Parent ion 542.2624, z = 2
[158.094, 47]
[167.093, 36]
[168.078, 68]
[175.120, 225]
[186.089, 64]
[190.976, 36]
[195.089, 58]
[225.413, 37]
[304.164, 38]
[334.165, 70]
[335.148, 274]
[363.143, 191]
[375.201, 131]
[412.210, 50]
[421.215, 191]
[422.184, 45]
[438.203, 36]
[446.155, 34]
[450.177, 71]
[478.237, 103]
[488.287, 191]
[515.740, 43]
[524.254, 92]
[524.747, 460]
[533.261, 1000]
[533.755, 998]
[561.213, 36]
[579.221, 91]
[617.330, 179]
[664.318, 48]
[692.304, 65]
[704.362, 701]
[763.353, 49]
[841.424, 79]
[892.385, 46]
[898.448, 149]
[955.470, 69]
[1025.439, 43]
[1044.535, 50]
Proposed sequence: QGGHSELAER (99%)
Monoisotopic mass: 1082.5105 Da; Mass error: -0.2 ppm; Matched intensity: 78%; Bond coverage: 9 of 9; Protein's organism: Trichoplusia ni; Precursor neutral mass: 1082.510 Da; Residues the ladder does not order: none
Peak identities: [(158.094, "a2"), (167.093, "int(GH-CO)"), (168.078, "b2-H2O"), (175.120, "y1"), (186.089, "b2"), (195.089, "int(GH)"), (304.164, "y2"), (363.143, "b4-NH3"), (375.201, "y3"), (412.210, "y7-H2O 2+"), (421.215, "y7 2+"), (450.177, "b5-NH3"), (478.237, "y9 2+"), (488.287, "y4"), (533.261, "parent-H2O 2+"), (533.755, "parent-NH3 2+"), (579.221, "b6-NH3"), (617.330, "y5"), (692.304, "b7-NH3"), (704.362, "y6"), (841.424, "y7"), (892.385, "b9-NH3"), (898.448, "y8"), (955.470, "y9")]

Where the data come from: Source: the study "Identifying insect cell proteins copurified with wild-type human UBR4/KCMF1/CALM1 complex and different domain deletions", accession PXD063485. The sample comes from Trichoplusia ni. Recorded for this sample: strain: High Five cells; material: purified recombinant human UBR4/KCMF1/CALM1 complex with copurified insect proteins; extract: HisTrap affinity and size-exclusion purification. Proteins were digested with trypsin. The mass spectrometer used was Orbitrap Exploris 480, with HCD as the fragmentation method.